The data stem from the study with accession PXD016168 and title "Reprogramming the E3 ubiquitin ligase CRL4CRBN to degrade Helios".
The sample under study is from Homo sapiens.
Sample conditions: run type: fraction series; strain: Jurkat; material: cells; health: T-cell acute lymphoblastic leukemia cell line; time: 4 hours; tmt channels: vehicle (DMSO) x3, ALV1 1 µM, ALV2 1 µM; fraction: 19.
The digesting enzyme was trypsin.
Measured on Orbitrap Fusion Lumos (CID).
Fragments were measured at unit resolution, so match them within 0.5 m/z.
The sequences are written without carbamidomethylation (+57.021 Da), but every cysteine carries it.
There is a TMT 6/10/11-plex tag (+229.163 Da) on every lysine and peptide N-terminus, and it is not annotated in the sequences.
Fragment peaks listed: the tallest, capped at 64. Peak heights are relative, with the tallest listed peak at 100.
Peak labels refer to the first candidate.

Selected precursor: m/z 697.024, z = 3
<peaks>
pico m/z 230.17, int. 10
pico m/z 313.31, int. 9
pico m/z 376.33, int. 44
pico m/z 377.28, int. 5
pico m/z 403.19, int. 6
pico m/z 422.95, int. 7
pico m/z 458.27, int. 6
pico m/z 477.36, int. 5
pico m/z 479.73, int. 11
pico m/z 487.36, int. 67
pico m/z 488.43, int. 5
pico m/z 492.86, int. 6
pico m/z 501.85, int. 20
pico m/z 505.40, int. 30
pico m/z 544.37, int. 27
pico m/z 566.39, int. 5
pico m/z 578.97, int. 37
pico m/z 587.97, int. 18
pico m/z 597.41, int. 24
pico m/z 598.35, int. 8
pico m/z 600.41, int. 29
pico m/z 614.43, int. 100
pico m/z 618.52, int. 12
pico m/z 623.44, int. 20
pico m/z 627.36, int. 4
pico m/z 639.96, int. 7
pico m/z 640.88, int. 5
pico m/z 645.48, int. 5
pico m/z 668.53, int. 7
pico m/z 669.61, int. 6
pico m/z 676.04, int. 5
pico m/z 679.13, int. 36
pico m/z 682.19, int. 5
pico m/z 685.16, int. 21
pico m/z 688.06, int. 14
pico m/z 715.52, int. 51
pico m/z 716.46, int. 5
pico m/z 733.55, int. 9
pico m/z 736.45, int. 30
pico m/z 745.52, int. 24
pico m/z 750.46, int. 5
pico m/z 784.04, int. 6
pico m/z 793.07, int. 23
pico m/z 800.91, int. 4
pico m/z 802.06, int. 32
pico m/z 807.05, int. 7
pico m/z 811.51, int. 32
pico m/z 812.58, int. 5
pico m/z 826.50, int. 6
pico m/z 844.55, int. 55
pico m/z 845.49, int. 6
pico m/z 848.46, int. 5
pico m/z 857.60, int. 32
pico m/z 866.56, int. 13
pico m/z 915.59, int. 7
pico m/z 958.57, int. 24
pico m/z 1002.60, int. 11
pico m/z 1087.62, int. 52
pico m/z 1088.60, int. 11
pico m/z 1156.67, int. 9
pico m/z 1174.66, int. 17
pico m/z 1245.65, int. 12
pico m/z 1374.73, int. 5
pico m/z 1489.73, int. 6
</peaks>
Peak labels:
- 376.33: y1
- 505.40: y2
- 618.52: y3
- 715.52: y4
- 844.55: y5
- 422.95: y5²⁺
- 915.59: y6
- 458.27: y6²⁺
- 1002.60: y7
- 501.85: y7²⁺
- 566.39: y8²⁺
- 639.96: y9²⁺
- 597.41: b3
- 811.51: b5
- 958.57: b6
- 479.73: b6²⁺
- 1087.62: b7
- 544.37: b7²⁺
- 1174.66: b8
- 587.97: b8²⁺
- 1245.65: b9
- 623.44: b9²⁺
- 1374.73: b10
- 688.06: b10²⁺
- 736.45: b11²⁺
- 793.07: b12²⁺
- 857.60: b13²⁺
- 487.36: y2-H2O
- 600.41: y3-H2O
- 826.50: y5-H2O
- 492.86: y7-H2O²⁺
- 1156.67: b8-H2O
- 578.97: b8-H2O²⁺
- 614.43: b9-H2O²⁺
- 679.13: b10-H2O²⁺
- 784.04: b12-H2O²⁺
- 668.53: a4
- 598.35: b3+i
- 716.46: y4+i
- 812.58: b5+i
- 845.49: y5+i
- 1088.60: b7+i
Peptide call: FGYVDFESAED(-h2o)LEK
How sure: weak, 45%
Alternative assignments: FGYVDFESAEDLE(-h2o)K (very weak, 35%); FGYVDFESAE(-h2o)DLEK (very weak, 10%)
The fragments leave the site open.
Source protein: Nucleolin (NCL, P19338); Precursor neutral mass: 2088.050 Da